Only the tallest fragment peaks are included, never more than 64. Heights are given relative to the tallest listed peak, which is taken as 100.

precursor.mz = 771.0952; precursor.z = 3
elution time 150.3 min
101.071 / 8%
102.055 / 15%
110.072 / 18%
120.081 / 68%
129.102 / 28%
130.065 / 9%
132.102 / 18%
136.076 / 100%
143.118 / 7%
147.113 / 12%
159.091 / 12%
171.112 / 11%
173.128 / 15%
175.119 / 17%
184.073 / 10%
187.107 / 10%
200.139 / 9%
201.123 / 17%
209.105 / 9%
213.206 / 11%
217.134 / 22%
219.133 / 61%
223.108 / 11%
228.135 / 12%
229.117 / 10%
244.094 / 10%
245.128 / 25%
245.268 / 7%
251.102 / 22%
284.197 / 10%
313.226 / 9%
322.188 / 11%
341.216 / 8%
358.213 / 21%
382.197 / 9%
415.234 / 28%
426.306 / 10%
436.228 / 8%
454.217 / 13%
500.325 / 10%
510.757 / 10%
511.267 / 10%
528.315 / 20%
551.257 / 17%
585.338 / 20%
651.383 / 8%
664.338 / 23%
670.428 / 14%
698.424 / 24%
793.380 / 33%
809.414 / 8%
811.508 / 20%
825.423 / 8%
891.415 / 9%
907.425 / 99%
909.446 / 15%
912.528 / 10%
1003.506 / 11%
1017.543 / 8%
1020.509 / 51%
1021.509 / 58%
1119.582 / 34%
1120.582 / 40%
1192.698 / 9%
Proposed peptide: AHLNDLENIVPFLGIGLLYSL [99%]
Modified residues: none; Precursor error: +0.6 ppm; Bonds covered: 12 of 20; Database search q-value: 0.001; Measured neutral mass: 2310.264 Da
Interpreted peaks:
101.071 / 8% = ?
102.055 / 15% = imm(E)
110.072 / 18% = imm(H)
120.081 / 68% = imm(F)
129.102 / 28% = ?
130.065 / 9% = ?
132.102 / 18% = y1
136.076 / 100% = imm(Y)
143.118 / 7% = internal-LG-CO
147.113 / 12% = ?
159.091 / 12% = ?
171.112 / 11% = internal-LG
173.128 / 15% = ?
175.119 / 17% = ?
184.073 / 10% = ?
187.107 / 10% = ?
200.139 / 9% = internal-LN-CO
201.123 / 17% = y2-H2O
209.105 / 9% = b2
213.206 / 11% = ?
217.134 / 22% = internal-PF-CO
219.133 / 61% = y2
223.108 / 11% = internal-YS-CO
228.135 / 12% = internal-LN
229.117 / 10% = internal-DL
244.094 / 10% = internal-EN
245.128 / 25% = internal-PF
245.268 / 7% = ?
251.102 / 22% = internal-YS
284.197 / 10% = internal-LGI
313.226 / 9% = ?
322.188 / 11% = b3
341.216 / 8% = internal-LGIG
358.213 / 21% = internal-PFL
382.197 / 9% = y3
415.234 / 28% = internal-PFLG
426.306 / 10% = ?
436.228 / 8% = b4
454.217 / 13% = b8++
500.325 / 10% = ?
510.757 / 10% = b9++
511.267 / 10% = ?
528.315 / 20% = internal-PFLGI
551.257 / 17% = b5
585.338 / 20% = internal-PFLGIG
651.383 / 8% = ?
664.338 / 23% = b6
670.428 / 14% = ?
698.424 / 24% = ?
793.380 / 33% = b7
809.414 / 8% = ?
811.508 / 20% = ?
825.423 / 8% = ?
891.415 / 9% = ?
907.425 / 99% = b8
909.446 / 15% = ?
912.528 / 10% = ?
1003.506 / 11% = ?
1017.543 / 8% = ?
1020.509 / 51% = b9
1021.509 / 58% = b9 iso1
1119.582 / 34% = b10
1120.582 / 40% = b10 iso1
1192.698 / 9% = y11

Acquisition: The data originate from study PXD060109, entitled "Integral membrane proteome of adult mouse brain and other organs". The biological material was derived from Mus musculus. Recorded for this sample: genotype: wild type; material: intestine; extract: integral membrane fraction (carbonate-extracted); time: adult. The digest was prepared with trypsin.